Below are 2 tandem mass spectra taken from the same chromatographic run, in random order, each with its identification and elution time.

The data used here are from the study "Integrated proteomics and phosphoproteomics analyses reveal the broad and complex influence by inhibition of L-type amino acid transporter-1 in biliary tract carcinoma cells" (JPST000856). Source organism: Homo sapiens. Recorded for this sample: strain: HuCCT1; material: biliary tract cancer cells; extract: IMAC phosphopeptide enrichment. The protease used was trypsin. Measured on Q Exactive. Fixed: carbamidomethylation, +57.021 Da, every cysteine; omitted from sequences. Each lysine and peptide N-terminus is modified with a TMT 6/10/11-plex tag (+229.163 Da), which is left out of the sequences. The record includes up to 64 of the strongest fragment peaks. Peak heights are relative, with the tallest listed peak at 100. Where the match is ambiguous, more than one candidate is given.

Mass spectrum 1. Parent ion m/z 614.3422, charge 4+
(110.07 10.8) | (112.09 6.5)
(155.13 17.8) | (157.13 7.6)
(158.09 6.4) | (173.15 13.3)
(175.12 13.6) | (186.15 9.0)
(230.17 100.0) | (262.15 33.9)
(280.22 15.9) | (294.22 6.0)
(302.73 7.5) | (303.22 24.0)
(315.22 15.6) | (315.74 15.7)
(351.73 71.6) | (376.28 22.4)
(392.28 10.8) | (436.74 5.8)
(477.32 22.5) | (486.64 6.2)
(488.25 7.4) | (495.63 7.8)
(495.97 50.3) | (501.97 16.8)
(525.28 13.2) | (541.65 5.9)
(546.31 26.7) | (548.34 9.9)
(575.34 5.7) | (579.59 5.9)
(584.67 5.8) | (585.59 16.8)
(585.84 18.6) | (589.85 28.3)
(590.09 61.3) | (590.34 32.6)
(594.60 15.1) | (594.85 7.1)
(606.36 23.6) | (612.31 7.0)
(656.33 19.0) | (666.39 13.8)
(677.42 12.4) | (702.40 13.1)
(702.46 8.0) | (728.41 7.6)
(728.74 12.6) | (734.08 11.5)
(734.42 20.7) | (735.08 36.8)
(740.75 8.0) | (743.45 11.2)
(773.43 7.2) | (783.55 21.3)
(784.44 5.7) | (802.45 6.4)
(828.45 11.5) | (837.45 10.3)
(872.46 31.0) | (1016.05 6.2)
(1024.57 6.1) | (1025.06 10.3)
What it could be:
* KNS[Phospho]LKEDHEETK 0.99
Assigned peaks: 230.17: tag ion; 590.09: prec-H3PO4^4 13C; 590.34: prec-H3PO4^4 13C2; 872.46: y5; 589.85: prec-H3PO4^4; 606.36: y3; 477.32: y2; 376.28: y1; 828.45: y10-H3PO4^2; 110.07: imm H; 294.22: b1^2; 436.74: y5^2
Elution time: 45.4 minutes

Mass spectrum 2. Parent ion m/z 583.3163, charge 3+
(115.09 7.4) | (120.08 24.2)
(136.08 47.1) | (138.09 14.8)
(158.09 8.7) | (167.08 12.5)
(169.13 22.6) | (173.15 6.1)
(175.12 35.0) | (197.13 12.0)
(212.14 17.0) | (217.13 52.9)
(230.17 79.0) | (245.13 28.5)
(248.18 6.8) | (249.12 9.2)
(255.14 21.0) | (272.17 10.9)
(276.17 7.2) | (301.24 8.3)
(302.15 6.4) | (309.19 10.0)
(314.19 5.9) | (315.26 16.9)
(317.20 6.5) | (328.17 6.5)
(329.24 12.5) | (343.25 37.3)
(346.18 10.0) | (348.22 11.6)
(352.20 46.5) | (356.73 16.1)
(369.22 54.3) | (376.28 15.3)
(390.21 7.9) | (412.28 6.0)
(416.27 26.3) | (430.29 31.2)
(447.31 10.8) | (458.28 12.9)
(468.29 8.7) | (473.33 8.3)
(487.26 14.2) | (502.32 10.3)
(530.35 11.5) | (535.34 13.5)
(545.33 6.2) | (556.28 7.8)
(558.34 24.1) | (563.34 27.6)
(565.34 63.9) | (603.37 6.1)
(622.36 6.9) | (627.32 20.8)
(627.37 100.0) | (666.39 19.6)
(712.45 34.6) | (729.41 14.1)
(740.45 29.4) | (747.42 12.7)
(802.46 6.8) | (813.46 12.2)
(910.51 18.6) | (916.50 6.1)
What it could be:
* LSQS[Phospho]IPFTPVPPR 0.99
Assigned peaks: 627.37: b4-H3PO4; 230.17: tag ion; 565.34: y5; 369.22: y3; 217.13: int(PF-CO); 352.20: y3-NH3; 343.25: b1; 175.12: y1; 430.29: b2; 740.45: b5-H3PO4; 245.13: int(PF); 120.08: imm F; 558.34: b3; 169.13: int(PV-CO); 255.14: y2-NH3; 666.39: y6; 910.51: y8; 315.26: a1; 813.46: y7; 197.13: int(PV); 530.35: a3; 272.17: y2; 346.18: int(PFT); 249.12: int(FT); 468.29: y4; 158.09: y1-NH3; 328.17: int(PFT-H2O); 412.28: b2-H2O
Elution time: 80.3 minutes